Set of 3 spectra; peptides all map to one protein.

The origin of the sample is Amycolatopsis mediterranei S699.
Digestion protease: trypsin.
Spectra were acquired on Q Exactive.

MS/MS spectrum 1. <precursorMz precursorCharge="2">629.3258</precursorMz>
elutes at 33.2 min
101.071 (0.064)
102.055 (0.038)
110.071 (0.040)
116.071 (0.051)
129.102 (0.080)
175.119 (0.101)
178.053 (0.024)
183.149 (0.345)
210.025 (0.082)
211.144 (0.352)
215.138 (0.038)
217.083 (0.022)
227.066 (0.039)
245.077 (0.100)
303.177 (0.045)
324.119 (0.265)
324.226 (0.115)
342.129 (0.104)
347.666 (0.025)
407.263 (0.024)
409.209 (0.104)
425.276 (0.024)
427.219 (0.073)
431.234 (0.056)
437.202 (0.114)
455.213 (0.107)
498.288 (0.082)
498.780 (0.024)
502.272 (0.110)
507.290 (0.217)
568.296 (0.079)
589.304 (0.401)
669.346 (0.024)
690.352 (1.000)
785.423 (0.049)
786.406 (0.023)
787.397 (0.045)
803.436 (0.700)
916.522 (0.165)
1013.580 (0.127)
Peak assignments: 101.071 = imm(Q); 102.055 = a1; 175.119 = y1; 183.149 = internal PL-CO; 211.144 = internal PL; 215.138 = internal LT; 217.083 = a2; 227.066 = b2-H2O; 245.077 = b2; 303.177 = y2; 324.119 = b3-H2O; 324.226 = internal PLL; 342.129 = b3; 425.276 = internal PLLT; 427.219 = a4; 431.234 = y3; 437.202 = b4-H2O; 455.213 = b4; 498.288 = y9-H2O(2+); 498.780 = y9-NH3(2+); 502.272 = y4; 507.290 = y9(2+); 568.296 = b5; 589.304 = y5; 669.346 = b6; 690.352 = y6; 785.423 = y7-H2O; 786.406 = y7-NH3; 803.436 = y7; 916.522 = y8; 1013.580 = y9
Best candidate: EDPLLTSAQQR
Match confidence: firm
Close rivals: none close

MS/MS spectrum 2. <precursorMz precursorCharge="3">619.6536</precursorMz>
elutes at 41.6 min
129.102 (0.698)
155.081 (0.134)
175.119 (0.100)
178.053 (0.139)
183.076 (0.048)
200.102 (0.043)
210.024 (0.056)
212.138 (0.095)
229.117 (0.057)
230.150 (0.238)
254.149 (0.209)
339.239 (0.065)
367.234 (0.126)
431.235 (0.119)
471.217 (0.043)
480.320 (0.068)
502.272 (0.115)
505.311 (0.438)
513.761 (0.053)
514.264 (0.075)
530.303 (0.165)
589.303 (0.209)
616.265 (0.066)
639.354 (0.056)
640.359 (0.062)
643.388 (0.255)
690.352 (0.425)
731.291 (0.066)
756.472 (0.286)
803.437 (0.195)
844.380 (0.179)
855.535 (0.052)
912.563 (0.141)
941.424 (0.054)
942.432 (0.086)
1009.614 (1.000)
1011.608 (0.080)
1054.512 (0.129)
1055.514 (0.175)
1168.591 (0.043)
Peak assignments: 175.119 = y1; 229.117 = b2; 431.235 = y3; 471.217 = b8(2+); 502.272 = y4; 589.303 = y5; 690.352 = y6; 803.437 = y7; 844.380 = b7; 941.424 = b8; 1054.512 = b9
Best candidate: IDTNREDPLLTSAQQR
Match confidence: firm
Close rivals: none close

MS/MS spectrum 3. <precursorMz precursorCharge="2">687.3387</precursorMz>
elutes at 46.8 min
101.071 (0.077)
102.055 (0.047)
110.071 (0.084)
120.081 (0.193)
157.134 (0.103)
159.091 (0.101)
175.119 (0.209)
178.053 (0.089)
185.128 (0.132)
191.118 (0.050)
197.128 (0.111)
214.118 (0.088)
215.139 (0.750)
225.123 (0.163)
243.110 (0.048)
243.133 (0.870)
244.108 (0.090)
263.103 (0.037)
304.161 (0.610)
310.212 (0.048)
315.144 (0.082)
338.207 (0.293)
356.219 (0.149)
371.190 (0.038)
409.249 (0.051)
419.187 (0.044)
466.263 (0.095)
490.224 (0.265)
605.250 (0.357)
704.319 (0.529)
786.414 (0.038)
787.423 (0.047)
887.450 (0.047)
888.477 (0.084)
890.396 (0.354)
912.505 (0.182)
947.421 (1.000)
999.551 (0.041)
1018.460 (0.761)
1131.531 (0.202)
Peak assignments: 102.055 = a1; 157.134 = internal LA-CO; 159.091 = imm(W); 175.119 = y1; 185.128 = internal LA; 215.139 = a2; 225.123 = b2-H2O; 243.133 = b2; 244.108 = internal GW; 304.161 = y2; 315.144 = internal AGW; 338.207 = b3-H2O; 356.219 = b3; 409.249 = b4-H2O; 419.187 = y3; 466.263 = b5-H2O; 490.224 = y4; 605.250 = y5; 704.319 = y6; 890.396 = y7; 947.421 = y8; 1018.460 = y9; 1131.531 = y10
Best candidate: ELLAGWVDADER
Match confidence: firm
Close rivals: none close

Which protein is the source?
HNH endonuclease (RAM_47330, A0A9R0PBN2).

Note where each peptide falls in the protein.
IDTNREDPLLTSAQQR (47-62), EDPLLTSAQQR (52-62), ELLAGWVDADER (173-184).

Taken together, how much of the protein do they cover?
The peptides include 28 of the 214 residues of the protein (13%).